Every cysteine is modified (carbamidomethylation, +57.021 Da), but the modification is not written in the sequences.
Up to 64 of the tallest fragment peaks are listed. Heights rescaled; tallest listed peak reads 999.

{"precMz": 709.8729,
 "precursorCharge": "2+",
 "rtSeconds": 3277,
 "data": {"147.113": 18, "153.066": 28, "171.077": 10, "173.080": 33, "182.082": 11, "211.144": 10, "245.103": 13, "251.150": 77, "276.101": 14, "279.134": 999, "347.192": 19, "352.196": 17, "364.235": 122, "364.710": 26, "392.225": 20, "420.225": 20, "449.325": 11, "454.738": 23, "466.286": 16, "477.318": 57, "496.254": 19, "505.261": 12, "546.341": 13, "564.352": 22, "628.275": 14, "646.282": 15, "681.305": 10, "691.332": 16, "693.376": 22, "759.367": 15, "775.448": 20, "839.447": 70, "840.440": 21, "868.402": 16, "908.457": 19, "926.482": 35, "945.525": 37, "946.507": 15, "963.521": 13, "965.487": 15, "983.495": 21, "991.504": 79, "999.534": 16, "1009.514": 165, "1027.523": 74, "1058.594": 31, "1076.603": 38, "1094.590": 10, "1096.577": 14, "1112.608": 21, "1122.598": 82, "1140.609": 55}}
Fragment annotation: 182.082 y(1)+ +Y; 279.134 y(2)+ +P; 251.150 b(2)+ +IH; 364.235 b(3)+ +L; 477.318 b(4)+ +I; 564.352 b(5)+ +S; 839.447 b(7)+ +M[+15.9949]Q; 420.225 b(7)++; 926.482 b(8)+ +S; 1027.523 b(9)+ +T; 1140.609 b(10)+ +I; 691.332 y(6)-NH3+; 991.504 y(9)-CH4SO+; 546.341 b(5)-H2O+; 693.376 b(6)-H2O+; 347.192 b(6)-H2O++; 775.448 b(7)-CH4SO+; 908.457 b(8)-H2O+; 454.738 b(8)-H2O++; 963.521 b(9)-CH4SO+; 1009.514 b(9)-H2O+; 505.261 b(9)-H2O++; 1122.598 b(10)-H2O+; 449.325 a(4)+; 999.534 a(9)+; 1112.608 a(10)+; 211.144 int IP; 276.101 int M[+15.9949]Q
Candidate sequences: {"IHLISM[+15.9949]QSTIPY": 0.99}
Formula: C64H103N15O19S | Monoisotopic mass: 1417.7275 Da | Intensity explained: 82% | Bonds covered: 9 of 11 | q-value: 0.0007 | From protein: Fibrinogen gamma chain (Fgg, Q8VCM7) | Protein positions: 258-269 | Organism: Mus musculus | Precursor neutral mass: 1417.731 Da | Cleavage: one end was not made by the enzyme | Stretches of unproven order: I1-H2, M6-Q7

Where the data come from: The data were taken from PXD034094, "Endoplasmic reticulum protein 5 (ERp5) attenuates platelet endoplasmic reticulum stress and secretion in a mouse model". The sample originates from Mus musculus. Sample details: genotype: wild type; material: platelet releasate; treatment: thrombin 0.5 U/ml; time: 5 min; sex: male. Protein digestion was performed with trypsin. Mass spectrometer Q Exactive HF, fragmentation HCD.